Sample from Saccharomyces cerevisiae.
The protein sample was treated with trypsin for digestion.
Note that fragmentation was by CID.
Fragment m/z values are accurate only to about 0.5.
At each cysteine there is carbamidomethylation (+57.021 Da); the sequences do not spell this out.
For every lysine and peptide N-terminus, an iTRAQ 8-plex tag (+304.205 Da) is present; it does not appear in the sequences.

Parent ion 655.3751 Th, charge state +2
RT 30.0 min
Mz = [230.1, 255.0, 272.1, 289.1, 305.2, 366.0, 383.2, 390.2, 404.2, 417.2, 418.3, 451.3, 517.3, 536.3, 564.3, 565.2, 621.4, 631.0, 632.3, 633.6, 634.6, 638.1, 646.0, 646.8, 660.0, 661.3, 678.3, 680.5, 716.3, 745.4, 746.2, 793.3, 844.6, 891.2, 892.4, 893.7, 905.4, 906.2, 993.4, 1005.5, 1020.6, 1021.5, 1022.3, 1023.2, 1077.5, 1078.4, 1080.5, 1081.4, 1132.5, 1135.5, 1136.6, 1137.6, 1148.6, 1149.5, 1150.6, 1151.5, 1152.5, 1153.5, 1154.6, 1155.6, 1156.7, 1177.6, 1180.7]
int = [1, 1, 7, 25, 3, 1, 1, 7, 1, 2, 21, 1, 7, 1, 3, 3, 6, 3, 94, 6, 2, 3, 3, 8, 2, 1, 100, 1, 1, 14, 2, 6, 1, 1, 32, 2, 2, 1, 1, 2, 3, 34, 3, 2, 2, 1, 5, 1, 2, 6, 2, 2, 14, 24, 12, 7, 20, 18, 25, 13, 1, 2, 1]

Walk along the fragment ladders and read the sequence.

From precursor m/z 655.3751 and charge 2+, the neutral mass comes to 1308.736 Da.

Beginning at water plus a proton (19.018), read the y ions from the C-terminus:
y2 289.1: +270.1 = perhaps N + R (order unknown)
y4 565.2: +276.1 = perhaps E + F, or E + M(+15.99), or L/I + Y (order unknown)
y5 678.3: +113.1 = L/I
y6 793.3: +115.0 = D
y7 892.4: +99.1 = V
Spacing between the final y ion and MH+: 417.3 = L/I with the terminal +304.21

b series, read from the N-terminus, beginning at a proton (1.007):
b1 418.3: +417.3 = L/I with the terminal +304.21
b2 517.3: +99.0 = V
b3 632.3: +115.0 = D
b4 745.4: +113.1 = L/I
b6 1021.5: +276.1 = perhaps E + F, or E + M(+15.99), or L/I + Y (order unknown)
b7 1135.5: +114.0 = N
Last b ion to MH+ minus water: 156.2 = R

So far the sequence reads LVDL[gap 276.1]NR, with masses in place of the unread parts. Each L may be isoleucine.

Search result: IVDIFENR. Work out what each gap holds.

- FE: calculated 276.111, observed 276.1
Whole peptide: calculated 1308.734 Da, measured 1308.736.

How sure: very high
Peak annotations: y2-NH3 at 272.1, y2 at 289.1, a1 at 390.2, b1 at 418.3, b2 at 517.3, y4 at 565.2, b3 at 632.3, y5 at 678.3, b4 at 745.4, b4 isotope at 746.2, y6 at 793.3, y7 at 892.4, b6 at 1021.5, b6 isotope at 1022.3, b7 at 1135.5, b7 isotope at 1136.6